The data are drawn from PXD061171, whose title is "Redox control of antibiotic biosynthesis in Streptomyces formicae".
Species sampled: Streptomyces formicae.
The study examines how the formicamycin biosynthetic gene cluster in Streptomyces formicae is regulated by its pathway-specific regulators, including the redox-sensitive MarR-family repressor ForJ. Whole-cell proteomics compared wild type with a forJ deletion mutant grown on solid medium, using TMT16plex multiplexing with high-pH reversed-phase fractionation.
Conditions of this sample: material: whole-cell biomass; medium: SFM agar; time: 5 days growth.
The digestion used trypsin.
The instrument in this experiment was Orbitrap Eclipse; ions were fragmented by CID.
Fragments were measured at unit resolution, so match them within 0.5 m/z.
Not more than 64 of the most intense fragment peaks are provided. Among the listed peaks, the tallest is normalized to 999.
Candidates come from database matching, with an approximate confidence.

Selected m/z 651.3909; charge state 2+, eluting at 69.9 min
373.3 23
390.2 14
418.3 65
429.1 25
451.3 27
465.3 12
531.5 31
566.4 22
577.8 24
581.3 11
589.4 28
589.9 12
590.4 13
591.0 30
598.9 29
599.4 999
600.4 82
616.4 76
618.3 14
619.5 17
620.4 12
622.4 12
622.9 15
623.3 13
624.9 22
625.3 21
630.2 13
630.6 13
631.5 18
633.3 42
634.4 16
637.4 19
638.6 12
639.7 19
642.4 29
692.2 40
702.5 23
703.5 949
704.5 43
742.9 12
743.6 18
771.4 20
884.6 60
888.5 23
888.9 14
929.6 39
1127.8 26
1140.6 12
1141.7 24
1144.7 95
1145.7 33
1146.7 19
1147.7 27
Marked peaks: 373.3 = y3, 418.3 = b1, 531.5 = b2, 599.4 = y5, 600.4 = y5 13C, 703.5 = b4, 704.5 = b4 13C, 771.4 = y7, 884.6 = y8, 929.6 = b6, 1127.8 = b8
Ranking:
1) [TMTpro]-ILGDPEVVR (99%)
Modifications: a TMTpro tag on the N-terminus
Elemental formula: C52[13C]7H101N13[15N]2O17
Monoisotopic mass: 1300.7675 Da
Precursor error: -0.2 ppm
Intensity explained: 71%
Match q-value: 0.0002
Precursor neutral mass: 1300.767 Da
Residues the ladder does not order: G3-D4, P5-E6